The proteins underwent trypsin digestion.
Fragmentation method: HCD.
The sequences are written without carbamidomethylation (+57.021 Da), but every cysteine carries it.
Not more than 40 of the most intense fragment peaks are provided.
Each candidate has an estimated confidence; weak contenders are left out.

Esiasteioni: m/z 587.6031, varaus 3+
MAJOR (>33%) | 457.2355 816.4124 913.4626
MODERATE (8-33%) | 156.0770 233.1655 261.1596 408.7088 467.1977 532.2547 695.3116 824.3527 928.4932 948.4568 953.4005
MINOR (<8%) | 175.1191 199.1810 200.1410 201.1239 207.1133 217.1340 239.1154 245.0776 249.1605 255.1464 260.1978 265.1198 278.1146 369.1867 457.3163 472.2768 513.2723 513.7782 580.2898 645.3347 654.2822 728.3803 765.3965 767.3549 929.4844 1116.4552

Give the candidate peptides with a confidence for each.
* HTNNLDEEYIYNVH | 0.99

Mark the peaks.
- 156.0770: y1
- 532.2547: y4
- 695.3116: b6
- 467.1977: b4
- 953.4005: b8
- 824.3527: b7
- 255.1464: y2
- 645.3347: y5
- 239.1154: b2
- 580.2898: b5
- 369.1867: y3
- 1116.4552: b9

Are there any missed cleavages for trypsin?
Missed sites: 0.

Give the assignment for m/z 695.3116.
At m/z 695.3116: b6, corresponding to the first 6 residues (HTNNLD), charge 1+.